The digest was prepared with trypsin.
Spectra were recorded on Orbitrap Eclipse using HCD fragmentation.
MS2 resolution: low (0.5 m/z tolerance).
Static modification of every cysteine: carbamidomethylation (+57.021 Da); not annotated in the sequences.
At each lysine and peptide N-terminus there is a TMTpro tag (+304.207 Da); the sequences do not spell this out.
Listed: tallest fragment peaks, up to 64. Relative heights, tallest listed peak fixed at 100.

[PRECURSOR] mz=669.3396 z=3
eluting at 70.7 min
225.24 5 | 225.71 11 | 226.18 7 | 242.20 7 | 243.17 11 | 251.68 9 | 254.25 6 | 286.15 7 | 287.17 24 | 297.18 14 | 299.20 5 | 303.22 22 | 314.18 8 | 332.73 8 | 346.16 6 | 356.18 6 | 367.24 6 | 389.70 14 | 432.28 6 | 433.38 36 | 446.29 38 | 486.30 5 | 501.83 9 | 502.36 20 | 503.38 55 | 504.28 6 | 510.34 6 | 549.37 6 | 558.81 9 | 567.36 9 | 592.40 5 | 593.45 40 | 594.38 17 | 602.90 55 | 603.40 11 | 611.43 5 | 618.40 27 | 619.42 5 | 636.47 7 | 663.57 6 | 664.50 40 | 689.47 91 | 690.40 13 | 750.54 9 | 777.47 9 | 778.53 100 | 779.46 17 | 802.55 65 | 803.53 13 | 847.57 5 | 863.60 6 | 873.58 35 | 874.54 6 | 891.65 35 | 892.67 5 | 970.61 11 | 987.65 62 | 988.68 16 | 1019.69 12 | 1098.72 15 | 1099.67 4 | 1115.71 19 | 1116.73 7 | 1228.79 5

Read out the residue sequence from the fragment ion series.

The precursor at m/z 669.3396, charge 3+, has a neutral mass of 2004.997 Da.

y ions, from the C-terminus, starting at water plus a proton (19.018):
y2 303.22: +284.20 = a gap (could be F + H, or H + M(+15.99), or Q + R, in either order)
y3 432.28: +129.06 = E
y4 503.38: +71.10 = A
y5 618.40: +115.02 = D
y6 689.47: +71.07 = A
y7 802.55: +113.08 = L/I
y8 873.58: +71.03 = A
y9 987.65: +114.07 = N
y10 1115.71: +128.06 = Q
y11 1228.79: +113.08 = L/I
Mass difference, last y ion to MH+: 777.21 = an unresolved gap

From a start of one proton (1.007), the b ions read from the N-terminal end:
b1 433.38: +432.37 = Q with the terminal +304.21
b2 593.45: +160.07 = C(+57.02)
b3 664.50: +71.05 = A
b4 778.53: +114.03 = N
b5 891.65: +113.12 = L/I
b6 1019.69: +128.04 = Q

Putting the steps together: QCANLQNALADAE[284.20]. This is not a full sequence. Any L could be I.

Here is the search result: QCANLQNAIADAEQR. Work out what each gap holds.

284.20: QR, 284.160 by calculation
Whole peptide: calculated 2004.997 Da, measured 2004.997.

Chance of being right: 99%
Explained peaks: 303.22 y2 | 432.28 y3 | 433.38 b1 | 503.38 y4 | 504.28 y4 M+1 | 549.37 y10-18^2 | 567.36 b7^2 | 593.45 b2 | 594.38 b2 M+1 | 602.90 b8^2 | 618.40 y5 | 619.42 y5 M+1 | 636.47 a3 | 664.50 b3 | 689.47 y6 | 690.40 y6 M+1 | 750.54 a4 | 778.53 b4 | 779.46 b4 M+1 | 802.55 y7 | 803.53 y7 M+1 | 863.60 a5 | 873.58 y8 | 891.65 b5 | 892.67 b5 M+1 | 970.61 y9-17 | 987.65 y9 | 988.68 y9 M+1 | 1019.69 b6 | 1115.71 y10 | 1116.73 y10 M+1 | 1228.79 y11